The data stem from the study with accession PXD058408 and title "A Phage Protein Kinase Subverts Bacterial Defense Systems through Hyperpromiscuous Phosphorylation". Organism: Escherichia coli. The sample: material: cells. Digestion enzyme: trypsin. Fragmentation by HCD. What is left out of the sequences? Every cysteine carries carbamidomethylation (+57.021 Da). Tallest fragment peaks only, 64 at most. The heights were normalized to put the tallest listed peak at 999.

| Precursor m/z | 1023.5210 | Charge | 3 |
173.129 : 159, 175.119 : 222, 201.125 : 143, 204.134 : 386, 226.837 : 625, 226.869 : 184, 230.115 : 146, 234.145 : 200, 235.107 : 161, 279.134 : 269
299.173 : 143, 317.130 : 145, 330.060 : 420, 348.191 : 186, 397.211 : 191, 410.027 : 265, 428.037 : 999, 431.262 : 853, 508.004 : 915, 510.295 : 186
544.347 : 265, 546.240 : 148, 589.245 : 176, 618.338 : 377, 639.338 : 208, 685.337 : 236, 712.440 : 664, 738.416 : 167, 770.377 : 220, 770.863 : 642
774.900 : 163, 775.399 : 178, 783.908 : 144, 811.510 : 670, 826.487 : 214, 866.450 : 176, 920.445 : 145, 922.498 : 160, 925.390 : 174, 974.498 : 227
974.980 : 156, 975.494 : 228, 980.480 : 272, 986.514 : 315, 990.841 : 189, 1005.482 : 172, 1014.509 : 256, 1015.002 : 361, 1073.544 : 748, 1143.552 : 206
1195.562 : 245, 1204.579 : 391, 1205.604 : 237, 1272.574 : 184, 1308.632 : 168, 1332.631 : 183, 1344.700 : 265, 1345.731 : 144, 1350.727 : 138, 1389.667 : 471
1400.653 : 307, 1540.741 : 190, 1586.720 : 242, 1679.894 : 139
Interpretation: MGQQTLLLTHNIDTLGQMSCNPAIGGIGK
Estimated confidence: high
Modifications: only the fixed ones; Elemental formula: C129H218N38O42S3; Calculated mass: 3067.5253 Da; Backbone bonds with an ion: 15 of 28; Protein: tRNA uridine 5-carboxymethylaminomethyl modification enzyme MnmG (mnmG, Q8XAY0); Location: 28-56; Taxon: Escherichia coli; Order not fixed by the main ion series: M1-Q3, Q4-T5, L7-I12, D13-T14, P22-A23, G25-I27, G28-K29
Ions assigned:
y2: 204.134
y5: 431.262
y6: 544.347
y8: 712.440
y9: 826.487
y10: 986.514
y11: 1073.544
y12: 1204.579
y13: 1332.631
y14: 1389.667
y23(2+): 1205.604
b3: 317.130
b5: 546.240
b12: 1350.727
b14(2+): 783.908
b15: 1679.894
b14-H2O(2+): 774.900
b14-NH3(2+): 775.399
int. LGQ: 299.173